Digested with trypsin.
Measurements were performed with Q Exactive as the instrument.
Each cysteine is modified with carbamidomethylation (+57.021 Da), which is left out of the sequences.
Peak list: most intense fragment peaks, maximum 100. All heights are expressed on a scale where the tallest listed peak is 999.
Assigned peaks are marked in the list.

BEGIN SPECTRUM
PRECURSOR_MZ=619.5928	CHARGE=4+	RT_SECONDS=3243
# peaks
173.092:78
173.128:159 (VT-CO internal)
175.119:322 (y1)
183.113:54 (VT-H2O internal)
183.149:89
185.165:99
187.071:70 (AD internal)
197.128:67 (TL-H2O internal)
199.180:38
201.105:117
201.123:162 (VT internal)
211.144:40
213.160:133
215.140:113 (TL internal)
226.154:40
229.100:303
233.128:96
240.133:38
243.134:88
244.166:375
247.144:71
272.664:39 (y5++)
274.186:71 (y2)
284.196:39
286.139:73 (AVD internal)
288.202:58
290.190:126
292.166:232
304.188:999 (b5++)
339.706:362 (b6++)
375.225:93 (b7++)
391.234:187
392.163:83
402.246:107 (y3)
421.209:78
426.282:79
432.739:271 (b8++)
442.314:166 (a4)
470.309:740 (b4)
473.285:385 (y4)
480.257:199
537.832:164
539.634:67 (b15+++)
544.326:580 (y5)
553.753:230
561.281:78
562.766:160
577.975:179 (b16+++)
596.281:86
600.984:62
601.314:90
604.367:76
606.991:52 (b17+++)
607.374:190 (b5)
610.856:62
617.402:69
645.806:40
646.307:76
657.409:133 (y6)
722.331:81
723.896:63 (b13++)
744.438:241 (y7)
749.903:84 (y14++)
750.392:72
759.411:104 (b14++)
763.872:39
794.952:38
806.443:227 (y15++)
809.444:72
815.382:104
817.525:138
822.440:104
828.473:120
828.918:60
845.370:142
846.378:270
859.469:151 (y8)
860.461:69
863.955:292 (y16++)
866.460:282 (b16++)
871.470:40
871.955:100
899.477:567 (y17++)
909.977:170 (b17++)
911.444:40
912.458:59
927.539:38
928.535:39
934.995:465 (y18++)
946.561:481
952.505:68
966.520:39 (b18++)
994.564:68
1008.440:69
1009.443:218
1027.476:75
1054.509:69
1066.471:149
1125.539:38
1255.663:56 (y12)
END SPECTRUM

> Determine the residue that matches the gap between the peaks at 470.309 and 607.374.
Subtraction gives 137.065, which matches the residue mass of histidine (H) (137.059).

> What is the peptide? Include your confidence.
RVTLHAADLSRPEAVDSLAAQVR, confident, 99%

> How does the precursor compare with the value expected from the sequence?
Referenced to the computed m/z of 619.5911, the error is +2.7 ppm.